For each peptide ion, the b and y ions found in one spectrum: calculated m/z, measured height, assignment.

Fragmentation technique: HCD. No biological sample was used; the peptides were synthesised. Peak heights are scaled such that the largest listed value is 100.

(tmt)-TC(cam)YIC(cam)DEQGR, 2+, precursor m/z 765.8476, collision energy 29
489.242 Th, 100.00 = y4
1042.453 Th, 93.02 = b6
767.396 Th, 35.01 = b4
360.199 Th, 34.01 = y3
1171.496 Th, 33.01 = b7
1200.477 Th, 25.00 = y9
331.218 Th, 18.99 = b1
491.249 Th, 15.00 = b2
654.312 Th, 15.00 = b3
764.299 Th, 13.00 = y6
1040.447 Th, 12.00 = y8
1356.576 Th, 12.00 = b9
927.427 Th, 11.00 = b5
1299.555 Th, 10.00 = b8
175.119 Th, 8.00 = y1
877.383 Th, 8.00 = y7
604.269 Th, 3.00 = y5

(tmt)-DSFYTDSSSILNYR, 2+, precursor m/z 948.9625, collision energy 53
345.197 Th, 100.00 = b1
432.229 Th, 68.02 = b2
579.298 Th, 52.00 = b3
175.119 Th, 48.00 = y1
742.361 Th, 17.00 = b4
338.182 Th, 13.00 = y2
958.436 Th, 11.00 = b6
452.225 Th, 4.00 = y3
565.309 Th, 3.00 = y4
843.409 Th, 3.00 = b5
939.489 Th, 2.00 = y8
1045.468 Th, 2.00 = b7
765.425 Th, 1.00 = y6

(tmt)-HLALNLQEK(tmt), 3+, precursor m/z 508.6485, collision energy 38
551.350 Th, 100.00 = b3
505.318 Th, 89.99 = y2
367.229 Th, 79.98 = b1
376.276 Th, 56.98 = y1
633.377 Th, 50.98 = y3
480.313 Th, 48.00 = b2
276.179 Th, 43.99 = b3++
778.477 Th, 43.99 = b5
389.742 Th, 40.99 = b5++
664.434 Th, 35.01 = b4
240.660 Th, 23.00 = b2++
332.721 Th, 22.00 = b4++
446.284 Th, 13.00 = b6++
746.461 Th, 13.00 = y4
860.504 Th, 6.00 = y5
891.561 Th, 6.00 = b6
184.118 Th, 4.00 = b1++

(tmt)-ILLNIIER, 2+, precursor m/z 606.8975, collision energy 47
175.119 Th, 100.00 = y1
683.465 Th, 89.99 = b4
456.338 Th, 70.02 = b2
343.254 Th, 68.99 = b1
569.422 Th, 60.01 = b3
796.549 Th, 13.00 = b5
304.162 Th, 11.00 = y2
870.541 Th, 10.00 = y7
530.330 Th, 9.00 = y4
757.457 Th, 8.00 = y6
644.373 Th, 7.00 = y5
417.246 Th, 6.00 = y3

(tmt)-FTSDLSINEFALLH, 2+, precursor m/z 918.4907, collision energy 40
156.077 Th, 100.00 = y1
880.461 Th, 79.00 = b6
680.345 Th, 56.01 = b4
793.429 Th, 36.01 = b5
993.545 Th, 26.00 = b7
1236.631 Th, 21.00 = b9
269.161 Th, 18.01 = y2
478.286 Th, 13.00 = b2
377.239 Th, 10.00 = b1
1107.588 Th, 9.00 = b8

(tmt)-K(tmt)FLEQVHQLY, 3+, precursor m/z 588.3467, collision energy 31
602.379 Th, 100.00 = b6++
552.845 Th, 59.11 = b5++
670.908 Th, 55.91 = b7++
488.815 Th, 10.75 = b4++
734.937 Th, 7.53 = b8++
1203.750 Th, 7.53 = b6
182.081 Th, 6.45 = y1
1104.682 Th, 4.30 = b5
295.165 Th, 3.23 = y2
560.283 Th, 3.23 = y4
424.294 Th, 2.15 = b3++
294.218 Th, 1.08 = b1++
367.752 Th, 1.08 = b2++
423.224 Th, 1.08 = y3
976.623 Th, 1.08 = b4

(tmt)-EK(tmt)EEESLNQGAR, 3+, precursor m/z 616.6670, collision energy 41
175.119 Th, 100.00 = y1
595.819 Th, 77.98 = b6++
552.303 Th, 52.98 = b5++
745.395 Th, 52.00 = y7
709.382 Th, 37.99 = b8++
487.782 Th, 32.01 = b4++
874.438 Th, 30.00 = y8
837.441 Th, 29.00 = b11++
652.361 Th, 26.00 = b7++
359.213 Th, 22.00 = b1
423.260 Th, 20.00 = b3++
1003.480 Th, 20.00 = y9
658.363 Th, 16.00 = y6
773.412 Th, 13.00 = b9++
431.236 Th, 12.00 = y4
1132.523 Th, 11.00 = y10
545.279 Th, 10.00 = y5
303.178 Th, 8.00 = y3
358.739 Th, 8.00 = b2++
246.156 Th, 5.00 = y2

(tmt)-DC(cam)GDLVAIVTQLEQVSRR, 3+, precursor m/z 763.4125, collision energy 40
790.360 Th, 100.00 = b5
960.466 Th, 93.99 = b7
677.276 Th, 91.99 = b4
889.429 Th, 52.98 = b6
175.119 Th, 37.99 = y1
1073.550 Th, 24.00 = b8
806.481 Th, 18.01 = y14++
345.197 Th, 14.00 = b1
972.520 Th, 14.00 = y17++
323.193 Th, 11.00 = y5++
1057.559 Th, 11.00 = b17++
1116.612 Th, 11.00 = y9
1172.618 Th, 8.00 = b9
558.810 Th, 7.00 = y9++
1215.680 Th, 7.00 = y10
645.379 Th, 6.00 = y5
505.228 Th, 5.00 = b2
608.344 Th, 5.00 = y10++
700.404 Th, 5.00 = y12++
774.422 Th, 5.00 = y6
887.506 Th, 5.00 = y7
562.249 Th, 4.00 = b3
1015.564 Th, 4.00 = y8
1399.802 Th, 4.00 = y12
418.252 Th, 3.00 = y3
444.257 Th, 3.00 = y7++
508.286 Th, 3.00 = y8++
517.320 Th, 3.00 = y4
664.886 Th, 3.00 = y11++
749.939 Th, 3.00 = y13++
892.505 Th, 3.00 = y16++
1328.765 Th, 3.00 = y11
331.220 Th, 2.00 = y2
387.714 Th, 2.00 = y6++
863.994 Th, 2.00 = y15++
1273.666 Th, 2.00 = b10

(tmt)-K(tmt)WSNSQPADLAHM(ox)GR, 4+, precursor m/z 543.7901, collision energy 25
595.340 Th, 100.00 = b6++
736.899 Th, 77.29 = b9++
516.235 Th, 22.73 = y4
350.682 Th, 18.18 = y6++
492.240 Th, 18.18 = y9++
531.311 Th, 18.18 = b5++
587.272 Th, 18.18 = y5
793.441 Th, 18.18 = b10++
815.383 Th, 18.18 = y7
258.621 Th, 13.64 = y4++
828.959 Th, 13.64 = b11++
294.140 Th, 9.09 = y5++
487.795 Th, 9.09 = b4++
679.385 Th, 9.09 = b8++
700.356 Th, 9.09 = y6
983.473 Th, 9.09 = y9
379.176 Th, 4.54 = y3
598.661 Th, 4.54 = b12+++

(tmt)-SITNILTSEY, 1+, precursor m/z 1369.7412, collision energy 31
758.461 Th, 100.00 = b5
645.377 Th, 87.99 = b4
871.545 Th, 77.00 = b6
972.593 Th, 40.99 = b7
531.334 Th, 22.00 = b3
1188.667 Th, 20.00 = b9
430.286 Th, 18.99 = b2
317.202 Th, 14.00 = b1
1059.625 Th, 12.00 = b8

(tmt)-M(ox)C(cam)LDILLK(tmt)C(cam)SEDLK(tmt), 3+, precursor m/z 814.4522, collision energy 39
489.360 Th, 100.00 = y2
376.276 Th, 56.98 = y1
839.005 Th, 36.01 = y10++
782.463 Th, 29.00 = y9++
980.492 Th, 24.00 = y6
669.379 Th, 20.00 = y7++
820.461 Th, 17.00 = y5
604.387 Th, 16.00 = y3
725.921 Th, 15.00 = y8++
953.060 Th, 15.00 = y12++
1033.076 Th, 11.00 = y13++
733.429 Th, 9.00 = y4
377.206 Th, 8.00 = b1
896.518 Th, 8.00 = y11++
765.347 Th, 6.00 = b4
976.998 Th, 5.00 = b12++
1337.750 Th, 5.00 = y7
537.236 Th, 4.00 = b2
991.515 Th, 4.00 = b6
731.432 Th, 3.00 = b8++
878.431 Th, 3.00 = b5
1450.834 Th, 3.00 = y8
650.320 Th, 2.00 = b3

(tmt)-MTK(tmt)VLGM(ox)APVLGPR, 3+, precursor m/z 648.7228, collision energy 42
459.796 Th, 100.00 = b4++
544.849 Th, 85.94 = b6++
410.262 Th, 81.69 = b3++
638.398 Th, 64.79 = y6
361.211 Th, 63.38 = b1
516.338 Th, 59.13 = b5++
709.436 Th, 54.93 = y7
175.119 Th, 45.07 = y1
618.366 Th, 35.21 = b7++
329.193 Th, 32.40 = y3
462.258 Th, 30.98 = b2
653.885 Th, 28.17 = b8++
442.277 Th, 26.76 = y4
792.479 Th, 25.34 = y13++
272.172 Th, 18.31 = y2
702.411 Th, 14.09 = b9++
541.346 Th, 7.04 = y5
819.516 Th, 7.04 = b3
751.946 Th, 4.23 = b10++
918.585 Th, 4.23 = b4
271.176 Th, 2.82 = y5++
319.703 Th, 2.82 = y6++

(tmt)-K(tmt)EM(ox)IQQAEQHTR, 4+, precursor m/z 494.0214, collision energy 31
552.828 Th, 100.00 = b5++
488.799 Th, 96.76 = b4++
432.257 Th, 84.77 = b3++
670.327 Th, 73.94 = y5
616.857 Th, 69.59 = b6++
541.284 Th, 66.30 = y4
413.226 Th, 52.18 = y3
741.364 Th, 52.18 = y6
716.897 Th, 29.35 = b8++
358.739 Th, 26.09 = b2++
869.422 Th, 25.00 = y7
276.167 Th, 22.82 = y2
175.119 Th, 17.40 = y1
207.116 Th, 13.04 = y3++
371.186 Th, 13.04 = y6++
780.926 Th, 9.79 = b9++
600.322 Th, 6.52 = b11+++
271.146 Th, 5.43 = y4++
335.667 Th, 4.35 = y5++
294.218 Th, 3.26 = b1++
976.590 Th, 2.17 = b4
997.481 Th, 2.17 = y8
566.640 Th, 1.09 = b10+++